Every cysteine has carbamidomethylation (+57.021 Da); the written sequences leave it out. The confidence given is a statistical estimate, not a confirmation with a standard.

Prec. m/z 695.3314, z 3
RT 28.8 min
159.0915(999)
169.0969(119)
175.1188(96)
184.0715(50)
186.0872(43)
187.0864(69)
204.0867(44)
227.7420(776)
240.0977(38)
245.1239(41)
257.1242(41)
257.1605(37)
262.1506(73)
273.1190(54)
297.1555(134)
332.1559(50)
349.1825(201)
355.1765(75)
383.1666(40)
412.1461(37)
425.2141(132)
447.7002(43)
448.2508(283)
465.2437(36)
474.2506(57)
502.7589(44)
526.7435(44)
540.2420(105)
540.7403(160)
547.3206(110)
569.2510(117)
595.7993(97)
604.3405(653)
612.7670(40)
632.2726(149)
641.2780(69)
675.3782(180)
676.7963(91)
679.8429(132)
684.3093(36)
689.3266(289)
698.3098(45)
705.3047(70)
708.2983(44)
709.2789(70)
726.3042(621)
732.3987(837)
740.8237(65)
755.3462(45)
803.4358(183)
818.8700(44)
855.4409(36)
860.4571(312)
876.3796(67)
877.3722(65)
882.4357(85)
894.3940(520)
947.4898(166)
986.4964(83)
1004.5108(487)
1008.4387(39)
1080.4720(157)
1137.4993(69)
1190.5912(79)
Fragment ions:
| m/z | ion |
|---|---|
| 175.1188 | y1 +R |
| 262.1506 | y2 +S |
| 349.1825 | y3 +S |
| 448.2508 | y4 +V |
| 547.3206 | y5 +V |
| 604.3405 | y6 +G |
| 675.3782 | y7 +A |
| 732.3987 | y8 +G |
| 803.4358 | y9 +A |
| 860.4571 | y10 +G |
| 947.4898 | y11 +S |
| 474.2506 | y11^2+ |
| 1004.5108 | y12 +G |
| 502.7589 | y12^2+ |
| 1190.5912 | y13 +W |
| 595.7993 | y13^2+ |
| 679.8429 | y15^2+ +PA |
| 169.0969 | b2 +PA |
| 297.1555 | b3 +Q |
| 425.2141 | b4 +Q |
| 540.2420 | b5 +D |
| 726.3042 | b7 +GE |
| 894.3940 | b9 +PA |
| 1080.4720 | b10 +W |
| 1137.4993 | b11 +G |
| 245.1239 | y2-17 |
| 332.1559 | y3-17 |
| 465.2437 | y11-18^2+ |
| 986.4964 | y12-18 |
| 708.2983 | b7-18 |
| 709.2789 | b7-17 |
| 876.3796 | b9-18 |
| 877.3722 | b9-17 |
| 698.3098 | a7 |
| 689.3266 | prec-18^3+ |
| 186.0872 | internal-GAG |
| 257.1242 | internal-QQ |
| 273.1190 | internal-GSGA |
| 355.1765 | internal-PAW |
| 159.0915 | W immonium |
Proposed peptides:
1) PAQQDGEPAWGSGAGAGVVSSR 99%
Formula: C87H134N28O32
Mass error: +0.2 ppm

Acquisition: Peptides were produced with trypsin as the protease. Acquired with HCD fragmentation.